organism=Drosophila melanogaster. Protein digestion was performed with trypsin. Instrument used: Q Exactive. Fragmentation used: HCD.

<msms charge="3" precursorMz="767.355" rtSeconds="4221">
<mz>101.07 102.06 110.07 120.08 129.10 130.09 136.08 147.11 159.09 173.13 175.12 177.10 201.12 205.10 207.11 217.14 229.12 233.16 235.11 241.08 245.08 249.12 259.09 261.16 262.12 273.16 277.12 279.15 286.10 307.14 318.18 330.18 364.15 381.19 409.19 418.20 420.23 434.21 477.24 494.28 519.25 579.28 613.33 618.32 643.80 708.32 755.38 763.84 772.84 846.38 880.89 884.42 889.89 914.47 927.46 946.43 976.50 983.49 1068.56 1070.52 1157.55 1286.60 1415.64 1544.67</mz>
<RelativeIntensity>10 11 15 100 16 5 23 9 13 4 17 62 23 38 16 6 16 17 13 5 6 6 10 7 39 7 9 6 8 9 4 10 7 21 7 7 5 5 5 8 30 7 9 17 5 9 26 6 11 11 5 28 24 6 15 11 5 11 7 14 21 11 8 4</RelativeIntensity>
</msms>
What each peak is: 175.12 y1 +R | 418.20 y3 +NE | 519.25 y4 +T | 618.32 y5 +V | 755.38 y6 +H | 884.42 y7 +E | 983.49 y8 +V | 1070.52 y9 +S | 1157.55 y10 +S | 579.28 y10++ | 1286.60 y11 +E | 643.80 y11++ | 1415.64 y12 +E | 708.32 y12++ | 1544.67 y13 +E | 772.84 y13++ | 846.38 y14++ +F | 889.89 y15++ +S | 946.43 y16++ +L | 205.10 b2 +GF | 262.12 b3 +G | 409.19 b4 +F | 763.84 y13-H2O++ | 880.89 y15-H2O++ | 177.10 a2 | 381.19 a4 | 173.13 internal LS-CO | 201.12 internal LS | 207.11 internal SF-CO | 229.12 internal VE | 233.16 internal FL-CO | 235.11 internal SF | 241.08 internal EE-H2O | 249.12 internal FE-CO | 259.09 internal EE | 261.16 internal FL | 277.12 internal FE | 318.18 internal GFL | 364.15 internal SFE | 102.06 immonium E | 110.07 immonium H | 120.08 immonium F
Suggested sequence: GFGFLSFEEESSVEHVTNER (prob. 99%)
Chemical formula: C101H146N26O36
Calculated monoisotopic mass: 2299.0393 Da
Share of listed intensity explained: 79%
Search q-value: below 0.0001
Observed mass: 2299.043 Da